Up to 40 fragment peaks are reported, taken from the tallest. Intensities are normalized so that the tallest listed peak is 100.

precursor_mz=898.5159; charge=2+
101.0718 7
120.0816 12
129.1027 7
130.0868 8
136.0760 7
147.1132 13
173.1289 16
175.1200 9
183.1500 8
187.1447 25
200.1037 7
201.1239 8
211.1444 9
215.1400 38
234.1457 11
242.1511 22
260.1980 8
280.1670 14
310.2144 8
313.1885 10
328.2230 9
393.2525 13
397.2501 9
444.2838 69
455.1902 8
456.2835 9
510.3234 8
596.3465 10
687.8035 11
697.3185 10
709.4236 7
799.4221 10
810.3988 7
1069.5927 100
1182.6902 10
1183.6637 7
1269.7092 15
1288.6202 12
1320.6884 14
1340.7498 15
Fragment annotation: 147.1132 y(1), 260.1980 y(2), 1069.5927 y(9), 1269.7092 y(11), 1340.7498 y(12), 215.1400 b(2), 328.2230 b(3), 456.2835 b(4), 129.1027 y(1)-H2O, 130.0868 y(1)-NH3, 310.2144 b(3)-H2O, 596.3465 b(6)-H2O, 709.4236 b(7)-H2O, 187.1447 a(2), 173.1289 internal SL-CO, 183.1500 internal LP-CO, 200.1037 internal QA, 201.1239 internal SL, 211.1444 internal LP, 242.1511 internal LQ, 313.1885 internal LQA, 455.1902 internal PQND, 697.3185 internal PQNDIE, 101.0718 immonium Q
Proposed peptide: TILQASLPQNDIEILK
Chance of being right: 0.99
Calculated mass: 1795.0091 Da
Precursor error: +4.5 ppm
Matched intensity: 63%
Cleavages seen: 7 of 15
Precursor neutral mass: 1795.017 Da
Stretches of unproven order: T1-I2, S6-L7, P8-I14

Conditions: Taxonomy: Homo sapiens. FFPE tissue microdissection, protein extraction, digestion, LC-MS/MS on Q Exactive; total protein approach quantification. Conditions of this sample: material: colorectal tissue, microdissected cells (FFPE); clinical group: cancer. Peptides were generated by digestion with trypsin. MS/MS fragmentation: HCD.